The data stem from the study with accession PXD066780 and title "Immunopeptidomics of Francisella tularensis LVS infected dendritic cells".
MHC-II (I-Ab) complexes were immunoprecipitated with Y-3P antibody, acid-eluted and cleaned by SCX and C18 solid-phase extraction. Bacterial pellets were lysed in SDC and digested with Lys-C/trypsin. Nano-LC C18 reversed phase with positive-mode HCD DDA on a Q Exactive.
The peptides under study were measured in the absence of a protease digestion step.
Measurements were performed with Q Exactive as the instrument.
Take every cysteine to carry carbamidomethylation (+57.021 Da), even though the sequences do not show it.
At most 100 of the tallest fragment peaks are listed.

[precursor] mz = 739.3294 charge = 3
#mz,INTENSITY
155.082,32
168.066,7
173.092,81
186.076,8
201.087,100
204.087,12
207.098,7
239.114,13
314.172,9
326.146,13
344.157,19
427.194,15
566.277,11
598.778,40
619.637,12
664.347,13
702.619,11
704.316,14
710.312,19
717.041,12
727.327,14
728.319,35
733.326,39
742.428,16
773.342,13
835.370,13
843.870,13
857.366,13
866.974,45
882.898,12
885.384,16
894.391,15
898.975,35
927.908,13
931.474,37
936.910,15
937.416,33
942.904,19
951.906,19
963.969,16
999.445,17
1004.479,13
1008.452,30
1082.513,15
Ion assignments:
207.098,y2
344.157,y3
728.319,y7
857.366,y8
843.870,y14++
894.391,y15++
951.906,y16++
1008.452,y17++
201.087,b2
314.172,b3
1082.513,b9
598.778,b10++
773.342,b13++
936.910,b16++
326.146,y3-H2O
427.194,y4-H2O
710.312,y7-H2O
885.384,y15-H2O++
942.904,y16-H2O++
999.445,y17-H2O++
927.908,b16-H2O++
173.092,a2
733.326,parent-H2O+++
155.082,internal GP
239.114,internal TH
937.416,b16++ M+1
First choice: AELDTVCRHNYEGPETHTS
Probability correct: 99%
Modified residues: only the fixed ones
Molecular formula: C91H138N28O35S
Calculated mass: 2214.9600 Da
Error: +2.9 ppm